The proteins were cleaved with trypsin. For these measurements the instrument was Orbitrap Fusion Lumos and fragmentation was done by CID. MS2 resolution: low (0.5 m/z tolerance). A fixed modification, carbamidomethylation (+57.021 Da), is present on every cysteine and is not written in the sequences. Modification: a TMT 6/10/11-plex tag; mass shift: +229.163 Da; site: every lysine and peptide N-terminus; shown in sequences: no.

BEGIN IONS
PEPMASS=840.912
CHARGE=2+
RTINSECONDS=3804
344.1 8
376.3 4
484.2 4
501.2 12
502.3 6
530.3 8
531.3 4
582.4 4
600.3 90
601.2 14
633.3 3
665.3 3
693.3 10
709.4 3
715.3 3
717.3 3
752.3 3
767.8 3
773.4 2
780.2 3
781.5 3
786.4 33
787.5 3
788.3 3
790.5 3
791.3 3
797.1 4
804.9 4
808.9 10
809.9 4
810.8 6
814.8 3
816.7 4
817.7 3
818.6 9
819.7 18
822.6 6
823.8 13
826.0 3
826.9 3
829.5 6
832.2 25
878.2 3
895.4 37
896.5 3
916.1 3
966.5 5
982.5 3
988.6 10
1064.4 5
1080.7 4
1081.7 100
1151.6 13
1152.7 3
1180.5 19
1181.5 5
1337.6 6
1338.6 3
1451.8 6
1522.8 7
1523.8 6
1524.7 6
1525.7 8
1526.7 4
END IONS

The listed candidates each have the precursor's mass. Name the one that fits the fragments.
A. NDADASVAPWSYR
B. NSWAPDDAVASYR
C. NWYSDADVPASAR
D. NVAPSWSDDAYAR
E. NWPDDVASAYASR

Option C.

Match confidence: 0.99
Assigned peaks: {"y6+": 600.3, "b5+": 895.4, "y8+": 786.4, "p-H2O++": 832.2, "b8+": 1180.5, "y6+ isotope": 601.2, "y11+": 1151.6, "y5+": 501.2, "y10+": 988.6, "b3+": 693.3, "b1+": 344.1, "b2+": 530.3, "y12+": 1337.6, "b7-NH3+": 1064.4, "b6+": 966.5, "b8+ isotope": 1181.5, "y6-H2O+": 582.4, "y5-NH3+": 484.2, "y12+ isotope": 1338.6, "y8+ isotope": 787.5, "y7+": 715.3, "a3+": 665.3, "b5+ isotope": 896.5, "y11+ isotope": 1152.7, "a4+": 752.3}